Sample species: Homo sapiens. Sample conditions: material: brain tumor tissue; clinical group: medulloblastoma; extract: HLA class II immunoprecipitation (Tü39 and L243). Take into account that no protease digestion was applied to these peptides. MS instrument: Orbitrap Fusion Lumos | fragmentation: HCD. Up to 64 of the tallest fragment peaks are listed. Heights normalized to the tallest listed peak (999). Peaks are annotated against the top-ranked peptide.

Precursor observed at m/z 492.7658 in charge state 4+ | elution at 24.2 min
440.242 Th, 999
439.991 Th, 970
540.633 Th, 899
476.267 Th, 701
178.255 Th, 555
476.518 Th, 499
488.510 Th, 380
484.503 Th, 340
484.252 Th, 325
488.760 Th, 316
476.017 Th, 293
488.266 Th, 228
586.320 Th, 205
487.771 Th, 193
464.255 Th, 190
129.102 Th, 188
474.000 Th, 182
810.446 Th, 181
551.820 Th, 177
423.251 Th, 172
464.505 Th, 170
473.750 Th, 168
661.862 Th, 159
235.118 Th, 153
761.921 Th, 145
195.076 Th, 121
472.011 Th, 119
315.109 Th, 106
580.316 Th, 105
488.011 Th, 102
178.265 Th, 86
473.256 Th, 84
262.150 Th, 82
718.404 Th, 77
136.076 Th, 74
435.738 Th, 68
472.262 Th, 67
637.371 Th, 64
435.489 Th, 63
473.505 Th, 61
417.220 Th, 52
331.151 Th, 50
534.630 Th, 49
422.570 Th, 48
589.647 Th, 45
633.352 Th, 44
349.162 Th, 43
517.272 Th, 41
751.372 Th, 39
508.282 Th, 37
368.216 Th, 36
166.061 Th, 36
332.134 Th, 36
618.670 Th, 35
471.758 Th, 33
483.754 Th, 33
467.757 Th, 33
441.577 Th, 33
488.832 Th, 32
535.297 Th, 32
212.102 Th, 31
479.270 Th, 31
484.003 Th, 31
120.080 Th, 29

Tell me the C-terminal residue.
Arginine (R)

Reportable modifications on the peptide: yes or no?
No, there is none to report.

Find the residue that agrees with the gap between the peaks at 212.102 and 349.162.
Peak-to-peak difference 137.060; matches histidine (H), residue mass 137.059.

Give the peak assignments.
y2 (262.150) | y7 2+ (423.251) | y8 2+ (487.771) | y9 2+ (551.820) | y9 3+ (368.216) | y10 2+ (633.352) | y10 3+ (422.570) | y11 2+ (661.862) | y11 3+ (441.577) | y12 2+ (718.404) | y12 3+ (479.270) | y13 2+ (761.921) | y13 3+ (508.282) | y14 2+ (810.446) | y14 3+ (540.633) | y15 3+ (586.320) | y15 4+ (439.991) | y16 3+ (618.670) | y16 4+ (464.255) | b2 (212.102) | b3 (349.162) | b2-NH3 (195.076) | b3-H2O (331.151) | b3-NH3 (332.134) | parent-H2O 4+ (488.266) | parent-NH3 4+ (488.510) | immonium Y (136.076) | y15 4+ isotope (440.242) | y16 4+ isotope (464.505) | parent-NH3 4+ isotope (488.760)

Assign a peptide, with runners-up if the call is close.
1) NPHPSLGYKEIRKGESR (prob. 99%)